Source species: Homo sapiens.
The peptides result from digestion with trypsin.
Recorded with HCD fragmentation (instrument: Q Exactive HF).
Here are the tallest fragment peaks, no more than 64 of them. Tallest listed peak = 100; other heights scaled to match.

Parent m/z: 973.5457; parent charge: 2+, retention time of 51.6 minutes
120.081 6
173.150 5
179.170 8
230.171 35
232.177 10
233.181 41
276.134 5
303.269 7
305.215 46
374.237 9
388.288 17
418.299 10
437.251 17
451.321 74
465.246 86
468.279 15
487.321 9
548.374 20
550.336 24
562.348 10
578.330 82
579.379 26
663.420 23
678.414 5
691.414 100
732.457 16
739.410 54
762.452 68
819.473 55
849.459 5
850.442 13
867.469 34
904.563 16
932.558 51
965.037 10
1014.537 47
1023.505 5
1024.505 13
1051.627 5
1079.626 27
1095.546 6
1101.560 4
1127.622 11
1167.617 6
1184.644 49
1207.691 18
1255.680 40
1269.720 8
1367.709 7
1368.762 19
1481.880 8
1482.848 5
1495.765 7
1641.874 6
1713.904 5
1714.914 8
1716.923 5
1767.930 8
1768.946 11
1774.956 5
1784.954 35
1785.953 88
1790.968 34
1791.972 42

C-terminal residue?
Lysine [K].

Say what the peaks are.
451.321	y1 +K[TMTpro]
579.379	y2 +Q
739.410	y3 +C[Carbamidomethyl]
867.469	y4 +Q
1014.537	y5 +F
1127.622	y6 +L
1184.644	y7 +G
1255.680	y8 +A
1368.762	y9 +L
465.246	b1 +[TMTpro]-C[Carbamidomethyl]
578.330	b2 +L
691.414	b3 +L
762.452	b4 +A
819.473	b5 +G
932.558	b6 +L
1079.626	b7 +F
1207.691	b8 +Q
1367.709	b9 +C[Carbamidomethyl]
1495.765	b10 +Q
562.348	y2-NH3
849.459	y4-H2O
850.442	y4-NH3
1167.617	y7-NH3
437.251	a1
550.336	a2
663.420	a3
904.563	a6
1051.627	a7
965.037	prec-NH3++
276.134	int(FQ)
120.081	imm F
305.215	intact tag

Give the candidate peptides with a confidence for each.
[TMTpro]-C[Carbamidomethyl]LLAGLFQC[Carbamidomethyl]QK[TMTpro], probability 0.99

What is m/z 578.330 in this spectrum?
What appears at m/z 578.330 is b2, namely the first 2 residues (CL), charge 1+.